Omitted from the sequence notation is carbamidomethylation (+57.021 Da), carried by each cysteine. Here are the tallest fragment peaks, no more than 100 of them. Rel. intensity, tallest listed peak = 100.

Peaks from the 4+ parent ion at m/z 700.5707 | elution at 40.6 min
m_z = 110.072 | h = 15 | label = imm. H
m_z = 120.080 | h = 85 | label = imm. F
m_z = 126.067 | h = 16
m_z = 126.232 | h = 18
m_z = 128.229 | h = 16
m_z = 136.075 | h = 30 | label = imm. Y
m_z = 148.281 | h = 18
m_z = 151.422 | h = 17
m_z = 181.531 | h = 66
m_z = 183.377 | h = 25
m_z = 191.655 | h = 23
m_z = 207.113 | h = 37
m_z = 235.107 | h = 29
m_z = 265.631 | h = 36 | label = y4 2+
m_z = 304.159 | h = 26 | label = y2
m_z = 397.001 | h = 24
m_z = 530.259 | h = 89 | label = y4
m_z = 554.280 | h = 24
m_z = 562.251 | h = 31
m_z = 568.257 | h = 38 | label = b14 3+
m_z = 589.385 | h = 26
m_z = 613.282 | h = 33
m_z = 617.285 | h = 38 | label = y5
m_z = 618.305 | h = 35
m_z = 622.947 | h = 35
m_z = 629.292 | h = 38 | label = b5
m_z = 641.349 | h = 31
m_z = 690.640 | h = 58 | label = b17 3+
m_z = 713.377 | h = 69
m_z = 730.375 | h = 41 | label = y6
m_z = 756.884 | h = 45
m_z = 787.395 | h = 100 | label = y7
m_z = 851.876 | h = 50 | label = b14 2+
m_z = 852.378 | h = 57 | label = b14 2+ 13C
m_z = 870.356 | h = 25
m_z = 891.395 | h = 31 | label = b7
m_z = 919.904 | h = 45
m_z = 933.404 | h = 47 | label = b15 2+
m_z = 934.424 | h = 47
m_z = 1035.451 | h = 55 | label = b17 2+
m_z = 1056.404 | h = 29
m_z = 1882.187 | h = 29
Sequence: ERVEDFDHTSRESNYFGLSPEER
Probability correct: 0.90
Alternatives: none
Formula: C119H175N35O44; Theoretical neutral mass: 2798.2532 Da; Error: +0.2 ppm; Explained intensity: 51%; Protein match: OTU domain-containing protein 4 (OTUD4, Q01804); Residues: 425-447; Measured neutral mass: 2798.254 Da; Residues whose order the peaks leave open: E1-D5, F6-D7, H8-N14, P20-E21, E22-R23

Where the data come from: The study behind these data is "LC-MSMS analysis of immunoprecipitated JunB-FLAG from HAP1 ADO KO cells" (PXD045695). The material is from Homo sapiens. The sample: strain: HAP1; material: cells; genotype: ADO knockout, transfected with JUNB-FLAG plasmid; health: chronic myelogenous leukemia derived cell line; treatment: non-targeting control siRNA; dose: 25 nM siRNA; medium: IMDM; extract: JUNB-FLAG immunoprecipitation (Flag-Trap), Arg-C digest. MS instrument: Orbitrap Eclipse | fragmentation: HCD.